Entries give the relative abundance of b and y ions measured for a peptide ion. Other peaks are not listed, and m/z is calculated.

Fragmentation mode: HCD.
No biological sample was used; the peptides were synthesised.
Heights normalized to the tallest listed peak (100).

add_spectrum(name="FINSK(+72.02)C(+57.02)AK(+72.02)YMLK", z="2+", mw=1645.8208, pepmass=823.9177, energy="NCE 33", ms2={147.113: (100, "y1"), 260.197: (62, "y2"), 261.160: (93, "b2"), 375.203: (56, "b3"), 391.237: (40, "y3"), 411.694: (24, "b6^2"), 554.301: (79, "y4"), 754.417: (63, "y5"), 825.454: (74, "y6")})

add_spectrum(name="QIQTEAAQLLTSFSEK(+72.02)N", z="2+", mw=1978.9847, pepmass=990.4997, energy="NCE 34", ms2={242.150: (27, "b2"), 333.177: (100, "y2"), 370.208: (24, "b3"), 671.336: (11, "b6"), 696.320: (7, "y5"), 742.373: (19, "b7"), 870.432: (14, "b8"), 884.400: (9, "y7"), 983.516: (17, "b9")})

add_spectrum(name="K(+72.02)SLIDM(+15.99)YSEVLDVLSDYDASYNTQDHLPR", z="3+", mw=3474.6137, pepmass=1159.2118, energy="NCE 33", ms2={175.119: (75, "y1"), 201.123: (33, "b3^2"), 272.172: (78, "y2"), 288.155: (24, "b2"), 385.256: (28, "y3"), 401.239: (100, "b3"), 522.315: (46, "y4"), 637.342: (41, "y5"), 765.400: (25, "y6"), 1111.522: (30, "y19^2"), 1301.623: (39, "y11"), 1781.773: (36, "y15")})

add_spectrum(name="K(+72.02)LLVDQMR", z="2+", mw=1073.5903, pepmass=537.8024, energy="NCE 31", ms2={175.119: (67, "y1"), 306.159: (6, "y2"), 314.207: (30, "b2"), 427.292: (22, "b3"), 434.218: (25, "y3"), 526.360: (2, "b4"), 549.245: (22, "y4"), 648.313: (44, "y5"), 761.397: (100, "y6"), 874.482: (20, "y7"), 900.486: (1, "b7")})

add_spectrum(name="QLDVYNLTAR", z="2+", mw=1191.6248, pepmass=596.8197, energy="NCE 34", ms2={175.119: (25, "y1"), 242.150: (7, "b2"), 246.156: (6, "y2"), 347.204: (14, "y3"), 357.177: (9, "b3"), 456.245: (1, "b4"), 460.288: (14, "y4"), 574.331: (47, "y5"), 737.394: (100, "y6"), 836.462: (34, "y7"), 951.489: (99, "y8"), 1064.573: (12, "y9")})